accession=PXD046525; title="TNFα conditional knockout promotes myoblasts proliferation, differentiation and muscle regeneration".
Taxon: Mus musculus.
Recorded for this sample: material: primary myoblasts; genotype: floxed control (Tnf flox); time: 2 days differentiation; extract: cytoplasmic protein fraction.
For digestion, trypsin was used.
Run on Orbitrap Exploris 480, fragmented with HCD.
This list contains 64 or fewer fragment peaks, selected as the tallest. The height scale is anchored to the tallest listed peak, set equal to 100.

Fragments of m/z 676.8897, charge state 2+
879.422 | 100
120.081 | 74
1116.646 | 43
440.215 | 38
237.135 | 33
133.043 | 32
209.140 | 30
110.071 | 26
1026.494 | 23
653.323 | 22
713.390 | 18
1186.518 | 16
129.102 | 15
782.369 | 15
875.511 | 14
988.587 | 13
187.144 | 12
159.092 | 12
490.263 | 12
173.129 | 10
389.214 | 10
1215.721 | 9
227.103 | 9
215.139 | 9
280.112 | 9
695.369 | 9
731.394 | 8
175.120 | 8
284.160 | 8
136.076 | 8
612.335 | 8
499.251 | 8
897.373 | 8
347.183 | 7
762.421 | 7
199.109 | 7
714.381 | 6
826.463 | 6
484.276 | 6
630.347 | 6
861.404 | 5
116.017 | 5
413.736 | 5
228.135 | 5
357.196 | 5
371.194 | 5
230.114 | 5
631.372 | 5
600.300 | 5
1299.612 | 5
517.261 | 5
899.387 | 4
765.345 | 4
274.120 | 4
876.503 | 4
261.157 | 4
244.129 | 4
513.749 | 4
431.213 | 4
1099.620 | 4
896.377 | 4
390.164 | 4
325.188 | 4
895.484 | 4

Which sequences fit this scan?
HVQIIMETLLR
Reliability: 0.99

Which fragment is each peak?
110.071 [imm H]; 175.120 [y1]; 209.140 [a2]; 237.135 [b2]; 347.183 [b3-H2O]; 631.372 [y5]; 762.421 [y6]; 875.511 [y7]; 988.587 [y8]; 1099.620 [y9-NH3]; 1116.646 [y9]; 1215.721 [y10]
Likely interfering peptide: ITQSSLTIC[+57.0215]FPEYTGANK, 3+, precursor 677.34. Ions: 215.139 [b2]; 261.157 [y2]; 389.214 [y4]; 490.263 [y5]; 517.261 [b5]; 630.347 [b6]; 653.323 [y6]; 731.394 [b7]; 782.369 [y7]; 879.422 [y8]; 1026.494 [y9]; 1186.518 [y10]; 1299.612 [y11]